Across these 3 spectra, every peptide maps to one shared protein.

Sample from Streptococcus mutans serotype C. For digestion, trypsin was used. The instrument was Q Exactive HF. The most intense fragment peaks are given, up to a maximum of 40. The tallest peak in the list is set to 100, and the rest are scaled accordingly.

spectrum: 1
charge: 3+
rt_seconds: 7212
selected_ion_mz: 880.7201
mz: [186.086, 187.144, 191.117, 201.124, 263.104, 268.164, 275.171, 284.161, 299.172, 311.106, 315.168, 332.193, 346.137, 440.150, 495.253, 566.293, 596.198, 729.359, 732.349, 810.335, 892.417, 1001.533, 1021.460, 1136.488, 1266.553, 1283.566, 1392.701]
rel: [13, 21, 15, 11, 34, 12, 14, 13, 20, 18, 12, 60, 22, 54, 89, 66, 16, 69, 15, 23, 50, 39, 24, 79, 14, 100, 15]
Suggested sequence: M(ox)YESSPVAFDTIFDEYYAYGQK (confident)
Assigned peaks: 186.086 = int(GQ) | 263.104 = int(FD) | 268.164 = int(PVA) | 275.171 = y2 | 284.161 = int(SPV) | 311.106 = b2 | 315.168 = y3-NH3 | 332.193 = y3 | 440.150 = b3 | 495.253 = y4 | 566.293 = y5 | 596.198 = b5-H2O | 729.359 = y6 | 810.335 = b7 | 892.417 = y7 | 1021.460 = y8 | 1136.488 = y9 | 1283.566 = y10

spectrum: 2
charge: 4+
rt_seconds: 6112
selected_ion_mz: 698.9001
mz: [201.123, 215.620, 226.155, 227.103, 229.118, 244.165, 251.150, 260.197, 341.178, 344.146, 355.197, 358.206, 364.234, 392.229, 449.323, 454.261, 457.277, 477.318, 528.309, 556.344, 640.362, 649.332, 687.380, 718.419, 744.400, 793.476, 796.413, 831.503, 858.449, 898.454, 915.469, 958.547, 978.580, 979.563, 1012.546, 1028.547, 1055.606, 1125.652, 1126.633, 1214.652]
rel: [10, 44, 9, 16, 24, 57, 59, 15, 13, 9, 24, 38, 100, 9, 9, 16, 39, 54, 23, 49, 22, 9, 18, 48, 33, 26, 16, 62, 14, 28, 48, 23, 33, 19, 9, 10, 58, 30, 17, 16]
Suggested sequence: LHLIPSGIFFPEKVSVIGNGMVVNPK (fairly confident)
Assigned peaks: 226.155 = y2-H2O | 227.103 = int(PE) | 244.165 = y2 | 251.150 = b2 | 341.178 = y3-NH3 | 355.197 = int(PEK) | 358.206 = y3 | 364.234 = b3 | 449.323 = a4 | 457.277 = y4 | 477.318 = b4 | 556.344 = y5 | 640.362 = int(PEKVSV) | 649.332 = int(PSGIFF) | 687.380 = y6 | 718.419 = b7 | 744.400 = y7 | 831.503 = b8 | 858.449 = y8 | 898.454 = y9-NH3 | 915.469 = y9 | 978.580 = b9 | 1028.547 = y10 | 1125.652 = b10 | 1214.652 = y12

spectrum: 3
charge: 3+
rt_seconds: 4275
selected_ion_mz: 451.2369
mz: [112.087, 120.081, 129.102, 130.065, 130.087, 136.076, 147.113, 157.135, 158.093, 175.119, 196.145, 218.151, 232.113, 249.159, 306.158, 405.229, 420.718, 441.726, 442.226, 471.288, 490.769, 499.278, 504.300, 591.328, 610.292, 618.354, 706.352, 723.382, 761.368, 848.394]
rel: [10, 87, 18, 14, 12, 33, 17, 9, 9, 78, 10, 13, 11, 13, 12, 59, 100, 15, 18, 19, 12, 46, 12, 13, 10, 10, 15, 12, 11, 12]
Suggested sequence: RVGWFDSVVMR (confident)
Assigned peaks: 112.087 = immonium R-NH3 | 120.081 = b2-NH3^2+ | 158.093 = y1-NH3 | 175.119 = y1 | 306.158 = y2 | 405.229 = y3 | 499.278 = b4 | 504.300 = y4 | 591.328 = y5 | 706.352 = y6 | 761.368 = b6 | 848.394 = b7

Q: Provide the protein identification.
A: Adenylosuccinate synthetase (purA, Q8DW14).

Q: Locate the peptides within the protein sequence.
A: LHLIPSGIFFPEKVSVIGNGMVVNPK (52-77), MYESSPVAFDTIFDEYYAYGQK (174-195), RVGWFDSVVMR (305-315).

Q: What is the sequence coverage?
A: 14% of the protein: 59 of 429 residues.